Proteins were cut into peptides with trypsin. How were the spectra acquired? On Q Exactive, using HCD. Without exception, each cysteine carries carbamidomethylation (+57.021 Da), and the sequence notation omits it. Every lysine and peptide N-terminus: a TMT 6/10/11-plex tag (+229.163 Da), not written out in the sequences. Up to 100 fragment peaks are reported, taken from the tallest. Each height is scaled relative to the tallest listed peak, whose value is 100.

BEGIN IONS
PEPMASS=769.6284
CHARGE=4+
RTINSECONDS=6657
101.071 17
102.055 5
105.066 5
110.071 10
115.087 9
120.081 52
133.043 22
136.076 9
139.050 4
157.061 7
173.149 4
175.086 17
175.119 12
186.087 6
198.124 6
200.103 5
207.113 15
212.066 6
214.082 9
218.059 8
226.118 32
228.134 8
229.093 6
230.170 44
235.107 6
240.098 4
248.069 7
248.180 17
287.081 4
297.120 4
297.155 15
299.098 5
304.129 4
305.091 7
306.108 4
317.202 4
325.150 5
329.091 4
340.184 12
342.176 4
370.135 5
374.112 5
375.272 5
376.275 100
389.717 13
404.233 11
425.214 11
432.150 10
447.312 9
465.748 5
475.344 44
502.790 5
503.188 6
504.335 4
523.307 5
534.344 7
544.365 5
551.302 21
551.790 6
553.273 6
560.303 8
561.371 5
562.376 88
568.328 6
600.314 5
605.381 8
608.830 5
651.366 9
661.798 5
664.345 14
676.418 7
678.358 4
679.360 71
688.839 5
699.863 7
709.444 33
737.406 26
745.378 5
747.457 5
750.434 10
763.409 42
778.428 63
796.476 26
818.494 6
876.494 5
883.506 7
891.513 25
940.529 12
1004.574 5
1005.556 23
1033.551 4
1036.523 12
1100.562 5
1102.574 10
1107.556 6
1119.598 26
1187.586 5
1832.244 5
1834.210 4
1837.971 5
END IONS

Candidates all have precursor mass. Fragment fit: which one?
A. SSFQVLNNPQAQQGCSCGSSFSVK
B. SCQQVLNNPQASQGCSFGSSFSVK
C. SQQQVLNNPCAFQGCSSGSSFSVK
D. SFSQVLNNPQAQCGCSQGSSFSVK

Option A. b and y ions matched to peaks: 17 for A, 8 for B, 8 for C and 14 for D.

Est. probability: 99%
Annotation:
376.275: y1
475.344: y2
562.376: y3
709.444: y4
796.476: y5
883.506: y6
940.529: y7
1100.562: y8
1187.586: y9
317.202: b1
404.233: b2
551.302: b3
679.360: b4
778.428: b5
891.513: b6
1005.556: b7
1119.598: b8
544.365: y3-H2O
1102.574: b8-NH3
523.307: a3
651.366: a4
750.434: a5
186.087: int. QG
198.124: int. PQ-CO
200.103: int. QA
207.113: int. SF-CO
218.059: int. GC
226.118: int. PQ
228.134: int. QV
229.093: int. NN
235.107: int. SF
248.069: int. CS
287.081: int. GCS-H2O
297.155: int. PQA
305.091: int. GCS
342.176: int. LNN
425.214: int. PQAQ
553.273: int. PQAQQ
101.071: imm. Q
120.081: imm. F
133.043: imm. C(cam)
230.170: whole tag